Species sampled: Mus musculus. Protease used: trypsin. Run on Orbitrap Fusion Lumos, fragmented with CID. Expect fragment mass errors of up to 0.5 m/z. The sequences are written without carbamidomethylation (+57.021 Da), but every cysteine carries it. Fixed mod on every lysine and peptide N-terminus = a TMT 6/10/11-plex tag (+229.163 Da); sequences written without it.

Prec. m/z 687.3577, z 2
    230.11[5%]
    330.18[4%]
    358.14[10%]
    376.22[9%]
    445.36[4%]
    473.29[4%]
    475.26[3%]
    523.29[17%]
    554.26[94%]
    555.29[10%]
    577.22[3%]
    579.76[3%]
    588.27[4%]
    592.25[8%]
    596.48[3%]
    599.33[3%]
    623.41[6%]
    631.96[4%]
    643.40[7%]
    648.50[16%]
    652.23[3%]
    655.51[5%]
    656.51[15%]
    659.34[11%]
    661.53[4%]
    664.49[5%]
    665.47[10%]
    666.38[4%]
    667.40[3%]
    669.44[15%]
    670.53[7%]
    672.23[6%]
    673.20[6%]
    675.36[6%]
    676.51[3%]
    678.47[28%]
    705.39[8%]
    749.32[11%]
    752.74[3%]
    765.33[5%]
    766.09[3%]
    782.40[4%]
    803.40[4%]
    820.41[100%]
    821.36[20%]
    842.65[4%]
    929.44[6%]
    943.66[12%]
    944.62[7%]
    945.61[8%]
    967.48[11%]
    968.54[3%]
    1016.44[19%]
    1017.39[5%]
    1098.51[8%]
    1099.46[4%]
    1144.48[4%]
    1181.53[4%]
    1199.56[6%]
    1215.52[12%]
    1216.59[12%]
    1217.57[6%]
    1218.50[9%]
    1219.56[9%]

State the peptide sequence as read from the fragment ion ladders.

The precursor is at m/z 687.3577, its charge is 2+, and its neutral mass is 1372.701 Da.

y ladder from the C-terminus, baseline water + proton = 19.018:
y 554.26: +535.24 = an unresolved gap
y 669.44: +115.18 = D
y 782.40: +112.96 = L/I
y 929.44: +147.04 = F
y 1016.44: +87.00 = S
Remainder from the last y ion to MH+: 357.27 = Q with the terminal +229.16

Beginning at a proton (1.007), read the b ions from the N-terminus:
b1 358.14: +357.13 = Q with the terminal +229.16
b2 445.36: +87.22 = S
b3 592.25: +146.89 = F
b4 705.39: +113.14 = L/I
b5 820.41: +115.02 = D
b6 967.48: +147.07 = F
b7 1098.51: +131.03 = M
b8 1199.56: +101.05 = T
From: last b ion; to: whole peptide (MH+ - H2O); difference: 156.14 = R

The matching peptide is QSFIDFMTR; 1372.701 Da is its calculated mass. The masses do not tell L from I, so that choice is not read from the ladders.

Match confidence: 0.99
Matched peaks: a1 at 330.18, b1 at 358.14, b2 at 445.36, y4 at 554.26, y4 isotope at 555.29, b3 at 592.25, y5-NH3 at 652.23, y5 at 669.44, y5 isotope at 670.53, p-H2O++ at 678.47, b4 at 705.39, y6-NH3 at 765.33, y6 at 782.40, b5-NH3 at 803.40, b5 at 820.41, b5 isotope at 821.36, y7 at 929.44, b6 at 967.48, b6 isotope at 968.54, y8 at 1016.44, y8 isotope at 1017.39, b7 at 1098.51, b7 isotope at 1099.46, b8-H2O at 1181.53, b8 at 1199.56